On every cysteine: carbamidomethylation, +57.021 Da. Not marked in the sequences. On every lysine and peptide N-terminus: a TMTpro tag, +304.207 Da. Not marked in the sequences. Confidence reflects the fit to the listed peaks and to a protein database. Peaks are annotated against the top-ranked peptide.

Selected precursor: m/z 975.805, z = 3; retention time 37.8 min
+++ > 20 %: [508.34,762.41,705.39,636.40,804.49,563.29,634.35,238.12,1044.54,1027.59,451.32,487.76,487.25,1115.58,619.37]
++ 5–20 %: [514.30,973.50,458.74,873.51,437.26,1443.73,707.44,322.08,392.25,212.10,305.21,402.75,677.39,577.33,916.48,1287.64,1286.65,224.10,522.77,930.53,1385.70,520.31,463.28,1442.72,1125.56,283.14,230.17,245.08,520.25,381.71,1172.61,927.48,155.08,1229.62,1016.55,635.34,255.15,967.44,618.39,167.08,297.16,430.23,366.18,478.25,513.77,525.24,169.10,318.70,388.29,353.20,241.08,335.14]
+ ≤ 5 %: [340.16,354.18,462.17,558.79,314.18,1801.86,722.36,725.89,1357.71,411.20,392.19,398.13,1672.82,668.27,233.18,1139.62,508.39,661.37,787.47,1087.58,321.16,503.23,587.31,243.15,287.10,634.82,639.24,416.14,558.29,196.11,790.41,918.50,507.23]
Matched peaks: 451.32 = y1 +K, 508.34 = y2 +G, 636.40 = y3 +Q, 318.70 = y3²⁺, 707.44 = y4 +A, 804.49 = y5 +P, 402.75 = y5²⁺, 1125.56 = y8 +PGS(ph), 563.29 = y8²⁺, 392.25 = b1 +S, 463.28 = b2 +A, 520.31 = b3 +G, 577.33 = b4 +G, 634.35 = b5 +G, 705.39 = b6 +A, 762.41 = b7 +G, 916.48 = b9 +PG, 973.50 = b10 +G, 1044.54 = b11 +A, 1115.58 = b12 +A, 1172.61 = b13 +G, 1229.62 = b14 +G, 1286.65 = b15 +G, 1385.70 = b16 +V, 1442.72 = b17 +G, 618.39 = y3-H2O, 619.37 = y3-NH3, 873.51 = y6-H3PO4, 437.26 = y6-H3PO4²⁺, 930.53 = y7-H3PO4, 1027.59 = y8-H3PO4, 514.30 = y8-H3PO4²⁺, 677.39 = a6, 1016.55 = a11, 1087.58 = a12, 1357.71 = a16, 155.08 = GP internal, 169.10 = PA internal, 212.10 = GPG internal, 245.08 = DE internal, 283.14 = GAGP internal, 287.10 = GGGD internal, 297.16 = PAQ internal, 322.08 = PGS(ph) internal, 354.18 = PAQG internal, 411.20 = PGGAAG internal, 305.21 = intact tag, 1443.73 = b17 isotope
Call: SAGGGAGPGGAAGGGVGGGDEPGS(ph)PAQGK
Confidence: 99%
Formula: C105[13C]14H192N33[15N]4O46P | Theoretical neutral mass: 2924.3911 Da | Matched intensity: 72% | Bonds covered: 22 of 28 | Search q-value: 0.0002 | Protein's organism: Homo sapiens | Precursor neutral mass: 2924.393 Da | Order taken from the database: P8-G9, G18-E21, P22-S24

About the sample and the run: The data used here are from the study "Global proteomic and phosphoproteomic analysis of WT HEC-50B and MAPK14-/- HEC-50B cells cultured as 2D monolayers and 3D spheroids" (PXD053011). The sample material stems from Homo sapiens. Conditions of this sample: strain: HEC-50B; material: cells; time: 12 days culture; extract: phosphopeptides (Fe-NTA enrichment); mixed conditions: wild type and MAPK14 knockout, 2D monolayer and 3D spheroid; fraction: 3. Peptides were produced with trypsin as the protease. Setup: Orbitrap Exploris 480, HCD.